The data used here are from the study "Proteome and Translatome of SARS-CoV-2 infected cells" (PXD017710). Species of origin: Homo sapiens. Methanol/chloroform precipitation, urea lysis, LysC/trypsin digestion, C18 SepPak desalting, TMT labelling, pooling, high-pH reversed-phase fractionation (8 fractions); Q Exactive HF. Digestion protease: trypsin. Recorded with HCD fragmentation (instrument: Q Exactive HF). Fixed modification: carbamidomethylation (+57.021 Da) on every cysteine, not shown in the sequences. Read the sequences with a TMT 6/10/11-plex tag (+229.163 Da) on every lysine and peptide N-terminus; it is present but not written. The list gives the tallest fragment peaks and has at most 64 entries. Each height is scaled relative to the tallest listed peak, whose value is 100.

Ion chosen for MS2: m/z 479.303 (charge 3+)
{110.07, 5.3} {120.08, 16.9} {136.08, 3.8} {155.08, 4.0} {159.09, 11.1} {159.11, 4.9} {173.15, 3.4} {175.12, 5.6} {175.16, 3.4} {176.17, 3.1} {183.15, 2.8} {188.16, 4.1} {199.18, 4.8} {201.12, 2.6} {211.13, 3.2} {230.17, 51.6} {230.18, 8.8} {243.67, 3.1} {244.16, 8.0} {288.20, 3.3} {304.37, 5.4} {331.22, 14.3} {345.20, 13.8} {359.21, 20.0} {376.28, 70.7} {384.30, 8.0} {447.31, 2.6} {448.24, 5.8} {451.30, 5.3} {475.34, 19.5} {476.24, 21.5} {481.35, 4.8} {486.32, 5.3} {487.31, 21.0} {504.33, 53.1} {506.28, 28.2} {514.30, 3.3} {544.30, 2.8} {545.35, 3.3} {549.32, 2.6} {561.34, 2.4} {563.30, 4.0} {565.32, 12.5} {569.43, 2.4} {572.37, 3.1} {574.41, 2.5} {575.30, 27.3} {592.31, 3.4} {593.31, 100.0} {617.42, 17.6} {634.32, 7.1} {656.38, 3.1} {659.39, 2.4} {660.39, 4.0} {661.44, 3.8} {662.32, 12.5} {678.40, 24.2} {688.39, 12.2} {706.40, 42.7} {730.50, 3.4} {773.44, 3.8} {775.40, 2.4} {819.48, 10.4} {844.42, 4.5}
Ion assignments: Imm-F 120.08, internal SI 201.12, cleaved tag 230.17, y2-NH3²⁺ 244.16, a1 331.22, b1 359.21, y1 376.28, y2-H2O 486.32, y2-NH3 487.31, y2 504.33, b2 506.28, a3 565.32, b3-H2O 575.30, b3 593.31, y3 617.42, a4 678.40, b4-H2O 688.39, b4 706.40, y4 730.50, b5 819.48
Proposed peptide: EFSILLQK 0.99
Modifications: only the fixed ones
Theoretical neutral mass: 1434.8852 Da
Matched intensity: 70%
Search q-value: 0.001
Protein match: Dystonin (DST, Q03001)
Location: 5292-5299
Measured neutral mass: 1434.887 Da
Order not shown by the fragments: none